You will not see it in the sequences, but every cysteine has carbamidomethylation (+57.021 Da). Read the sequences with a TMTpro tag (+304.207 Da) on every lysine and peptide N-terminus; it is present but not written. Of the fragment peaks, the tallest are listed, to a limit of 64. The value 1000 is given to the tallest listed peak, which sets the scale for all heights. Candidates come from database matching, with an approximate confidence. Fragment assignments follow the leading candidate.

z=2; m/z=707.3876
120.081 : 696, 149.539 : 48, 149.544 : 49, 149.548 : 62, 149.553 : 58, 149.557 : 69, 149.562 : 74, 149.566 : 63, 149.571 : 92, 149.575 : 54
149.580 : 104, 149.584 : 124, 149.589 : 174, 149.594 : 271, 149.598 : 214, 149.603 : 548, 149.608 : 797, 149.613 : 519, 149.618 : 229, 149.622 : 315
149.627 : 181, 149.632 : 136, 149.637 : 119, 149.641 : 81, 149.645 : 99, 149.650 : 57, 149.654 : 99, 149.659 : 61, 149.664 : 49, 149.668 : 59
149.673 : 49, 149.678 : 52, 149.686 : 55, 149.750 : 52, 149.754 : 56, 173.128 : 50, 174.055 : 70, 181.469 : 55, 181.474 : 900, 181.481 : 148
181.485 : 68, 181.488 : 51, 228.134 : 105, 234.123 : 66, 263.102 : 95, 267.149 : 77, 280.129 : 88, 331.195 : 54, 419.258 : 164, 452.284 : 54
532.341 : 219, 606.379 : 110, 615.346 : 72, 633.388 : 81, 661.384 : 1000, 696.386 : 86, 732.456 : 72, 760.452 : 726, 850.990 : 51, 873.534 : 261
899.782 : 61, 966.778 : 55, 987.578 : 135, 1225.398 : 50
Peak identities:
m/z 120.081: imm. F
m/z 263.102: y2-17
m/z 280.129: y2
m/z 419.258: b1
m/z 532.341: b2
m/z 633.388: a3
m/z 661.384: b3
m/z 732.456: a4
m/z 760.452: b4
m/z 873.534: b5
m/z 987.578: b6
Peptide: NLEVLNFFN
Probability: 0.99
Theoretical neutral mass: 1412.7625 Da; Error: -1.3 ppm; Share of listed intensity explained: 33%; Bond coverage: 7 of 8; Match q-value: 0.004; Order not shown by the fragments: F8-N9

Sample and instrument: Species listed for the study: Homo sapiens and Mus musculus. The proteins were cleaved with trypsin. The fragmentation method was HCD, and the measurements were made on Orbitrap Eclipse.